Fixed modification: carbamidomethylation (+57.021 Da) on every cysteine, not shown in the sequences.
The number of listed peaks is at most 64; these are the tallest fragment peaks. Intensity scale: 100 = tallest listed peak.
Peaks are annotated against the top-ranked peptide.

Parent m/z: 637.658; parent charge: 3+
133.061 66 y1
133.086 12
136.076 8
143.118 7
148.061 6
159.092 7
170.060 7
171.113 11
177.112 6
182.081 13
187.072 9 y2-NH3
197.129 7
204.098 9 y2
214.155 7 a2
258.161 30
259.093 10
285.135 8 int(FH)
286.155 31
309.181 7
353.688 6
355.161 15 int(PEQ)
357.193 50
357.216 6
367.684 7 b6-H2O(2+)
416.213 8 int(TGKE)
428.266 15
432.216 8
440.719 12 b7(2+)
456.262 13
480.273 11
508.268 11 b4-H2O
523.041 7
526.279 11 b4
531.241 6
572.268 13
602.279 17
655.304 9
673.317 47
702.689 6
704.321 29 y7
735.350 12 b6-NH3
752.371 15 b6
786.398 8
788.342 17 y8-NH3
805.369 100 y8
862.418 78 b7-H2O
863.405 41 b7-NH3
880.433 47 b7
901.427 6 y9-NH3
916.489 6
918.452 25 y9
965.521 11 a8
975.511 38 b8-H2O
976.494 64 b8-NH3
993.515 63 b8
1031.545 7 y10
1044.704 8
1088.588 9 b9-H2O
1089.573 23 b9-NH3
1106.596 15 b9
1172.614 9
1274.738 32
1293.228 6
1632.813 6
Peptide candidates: {"QLFHPEQLITGKEDAAN": "75%", "QIFHPEQLITGKEDAAN": "25%"}
Leucine and isoleucine cannot be told apart here.
Observed mass: 1909.952 Da

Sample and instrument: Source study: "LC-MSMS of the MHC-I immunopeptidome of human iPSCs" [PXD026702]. The sample comes from Homo sapiens. Digestion protocol: none (no protease). Tandem mass spectra were obtained on Q Exactive HF.